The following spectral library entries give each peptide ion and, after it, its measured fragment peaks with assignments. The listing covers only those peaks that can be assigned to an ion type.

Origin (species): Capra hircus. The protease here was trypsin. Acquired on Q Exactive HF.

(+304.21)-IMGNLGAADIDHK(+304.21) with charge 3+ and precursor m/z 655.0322
1147.612[10] b9
1130.600[6] y8
1002.536[7] y6
961.547[8] b7
890.512[14] b6
833.476[9] b5
816.480[7] y4
805.483[5] a5
720.396[59] b4
703.398[12] y3
692.400[6] a4
606.352[18] b3
588.374[42] y2
549.336[20] b2
451.315[66] y1
418.294[80] b1
408.745[6] y4^2+
390.298[8] a1
352.204[9] y3^2+
305.208[39] cleaved tag
303.112[13] internal-MGN
294.691[35] y2^2+
172.072[6] internal-GN
143.082[5] internal-AA
129.066[7] internal-GA
110.071[100] Imm-H
104.053[15] Imm-M
101.071[10] internal-GA-CO
Assignment confidence: very strong

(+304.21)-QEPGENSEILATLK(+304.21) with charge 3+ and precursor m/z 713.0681
1288.624[17] b9
1175.546[71] b8
1157.530[11] b8-H2O
1147.547[9] a8
1046.504[11] b7
1028.490[16] b7-H2O
959.471[17] b6
849.572[12] y5
845.428[30] b5
817.435[4] a5
736.483[28] y4
718.472[8] y4-H2O
716.385[6] b4
665.446[29] y3
614.243[8] internal-PGENSE
564.399[23] y2
562.310[100] b2
534.317[11] a2
485.199[5] internal-PGENS
451.314[62] y1
433.267[42] b1
398.166[13] internal-PGEN
359.741[4] y4-H2O^2+
331.126[5] internal-ENS
305.208[10] cleaved tag
284.125[9] internal-EPG
227.176[4] internal-IL
217.083[6] internal-SE
202.082[6] internal-NS
199.181[5] internal-IL-CO
199.071[9] internal-SE-H2O
185.129[4] internal-LA
157.134[4] internal-LA-CO
102.055[19] Imm-E
Assignment confidence: very strong

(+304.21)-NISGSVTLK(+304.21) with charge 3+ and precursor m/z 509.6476
945.532[6] b7-H2O
844.479[4] b6-H2O
763.422[29] b5
745.410[35] b5-H2O
735.429[14] a5
676.389[22] b4
665.444[24] y3
658.383[4] b4-H2O
619.367[15] b3
601.354[4] b3-H2O
564.399[23] y2
532.335[37] b2
504.341[15] a2
451.314[81] y1
419.251[100] b1
391.257[4] a1
305.208[16] cleaved tag
282.705[3] y2^2+
187.108[3] internal-SV
145.061[5] internal-SG
Assignment confidence: very strong

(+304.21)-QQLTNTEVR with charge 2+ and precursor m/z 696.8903
1119.578[13] b7
960.515[65] y8
943.483[13] y8-NH3
889.500[14] b5
832.457[36] y7
719.363[41] y6
688.380[14] parent-NH3^2+
674.411[18] b3
618.320[18] y5
601.289[10] y5-NH3
561.325[30] b2
533.330[11] a2
504.279[16] y4
433.269[63] b1
405.275[13] a1
274.187[100] y2
257.161[26] y2-NH3
216.097[15] internal-TN
175.119[89] y1
158.093[14] y1-NH3
112.087[13] Imm-R-NH3
Assignment confidence: very strong

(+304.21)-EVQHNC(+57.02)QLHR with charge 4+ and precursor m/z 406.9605
827.399[16] y6
713.347[8] y5
661.378[11] b3
533.321[6] b2
456.745[9] b5^2+
434.250[34] b1
425.265[12] y3
312.177[30] y2
295.153[8] y2-NH3
294.164[6] y2-H2O
252.110[7] internal-HN
175.119[49] y1
110.071[100] Imm-H
102.055[22] Imm-E
101.071[23] Imm-Q
Assignment confidence: very strong